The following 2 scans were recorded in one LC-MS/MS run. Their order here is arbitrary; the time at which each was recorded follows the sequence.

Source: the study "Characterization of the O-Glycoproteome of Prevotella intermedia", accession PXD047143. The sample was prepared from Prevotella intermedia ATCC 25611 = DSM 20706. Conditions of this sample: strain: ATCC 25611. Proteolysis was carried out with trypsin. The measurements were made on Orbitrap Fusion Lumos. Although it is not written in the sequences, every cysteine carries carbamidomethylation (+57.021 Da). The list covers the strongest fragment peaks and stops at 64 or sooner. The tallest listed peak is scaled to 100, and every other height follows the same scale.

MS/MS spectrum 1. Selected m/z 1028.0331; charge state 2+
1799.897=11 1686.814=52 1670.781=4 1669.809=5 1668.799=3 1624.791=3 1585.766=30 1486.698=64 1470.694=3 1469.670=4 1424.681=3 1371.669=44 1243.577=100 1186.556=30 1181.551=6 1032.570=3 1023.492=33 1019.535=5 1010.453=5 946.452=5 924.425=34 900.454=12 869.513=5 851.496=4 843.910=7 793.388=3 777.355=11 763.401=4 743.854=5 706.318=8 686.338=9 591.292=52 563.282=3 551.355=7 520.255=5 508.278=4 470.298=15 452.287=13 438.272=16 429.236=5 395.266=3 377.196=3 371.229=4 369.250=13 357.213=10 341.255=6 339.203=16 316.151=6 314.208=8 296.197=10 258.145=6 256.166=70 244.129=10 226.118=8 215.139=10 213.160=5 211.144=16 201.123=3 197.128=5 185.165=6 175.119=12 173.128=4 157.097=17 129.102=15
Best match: GVVITVDKGYVFADAE[+14.0157]AMR (good, 90%)
Matched peaks: y1 at 175.119; y3 at 377.196; y4 at 520.255; y5 at 591.292; y6 at 706.318; y7 at 777.355; y8 at 924.425; y9 at 1023.492; y10 at 1186.556; y11 at 1243.577; y12 at 1371.669; y12^2 at 686.338; y13 at 1486.698; y13^2 at 743.854; y14 at 1585.766; y14^2 at 793.388; y15 at 1686.814; y15^2 at 843.910; y16 at 1799.897; y16^2 at 900.454; b2 at 157.097; b3 at 256.166; b4 at 369.250; b5 at 470.298; b9 at 869.513; b10 at 1032.570; y13-NH3 at 1469.670; y15-H2O at 1668.799; b5-H2O at 452.287; b6-H2O at 551.355; b9-H2O at 851.496; b10-NH3^2 at 508.278; a2 at 129.102; a4 at 341.255; internal TV-CO at 173.128; internal VI-CO at 185.165; internal IT-H2O at 197.128; internal TV at 201.123; internal VI at 213.160; internal IT at 215.139; internal DK at 244.129; internal VIT-H2O at 296.197; internal VIT at 314.208; internal TVD at 316.151; internal ITVD at 429.236; y15-H2O isotope at 1669.809
RT (min): 43.9

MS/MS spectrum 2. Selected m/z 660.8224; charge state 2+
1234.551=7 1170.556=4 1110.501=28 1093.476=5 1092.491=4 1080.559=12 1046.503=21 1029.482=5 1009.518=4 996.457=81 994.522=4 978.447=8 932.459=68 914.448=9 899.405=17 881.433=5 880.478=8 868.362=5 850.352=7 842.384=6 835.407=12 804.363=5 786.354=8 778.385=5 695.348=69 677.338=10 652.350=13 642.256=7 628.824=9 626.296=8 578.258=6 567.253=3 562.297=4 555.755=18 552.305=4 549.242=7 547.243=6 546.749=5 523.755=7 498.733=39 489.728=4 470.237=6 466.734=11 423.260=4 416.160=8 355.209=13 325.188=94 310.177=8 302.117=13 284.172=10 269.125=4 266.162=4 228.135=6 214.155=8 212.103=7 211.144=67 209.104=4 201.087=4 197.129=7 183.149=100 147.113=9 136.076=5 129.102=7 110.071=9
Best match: PINPGM[+15.9949]PQDAHK (firm, 99%)
Matched peaks: y1 at 147.113; y2 at 284.172; y3 at 355.209; y4 at 470.237; y6 at 695.348; y7 at 842.384; y8 at 899.405; y9 at 996.457; y9^2 at 498.733; y10 at 1110.501; y10^2 at 555.755; b2 at 211.144; b3 at 325.188; b6 at 626.296; y1-H2O at 129.102; y2-H2O at 266.162; y6-H2O at 677.338; y7-CH4SO at 778.385; y8-CH4SO at 835.407; y9-CH4SO at 932.459; y9-H2O at 978.447; y9-CH4SO^2 at 466.734; y9-H2O^2 at 489.728; y10-CH4SO at 1046.503; y10-H2O at 1092.491; y10-NH3 at 1093.476; y10-CH4SO^2 at 523.755; y10-H2O^2 at 546.749; y10-NH3^2 at 547.243; b6-CH4SO at 562.297; a2 at 183.149; parent-CH4SO^2 at 628.824; internal AH at 209.104; internal NP at 212.103; internal IN at 228.135; internal NPG at 269.125; internal PGM[+15.9949] at 302.117; internal NPGM[+15.9949] at 416.160; internal PQDAH at 549.242; internal PGM[+15.9949]PQD at 642.256; Imm-H at 110.071
RT (min): 34.1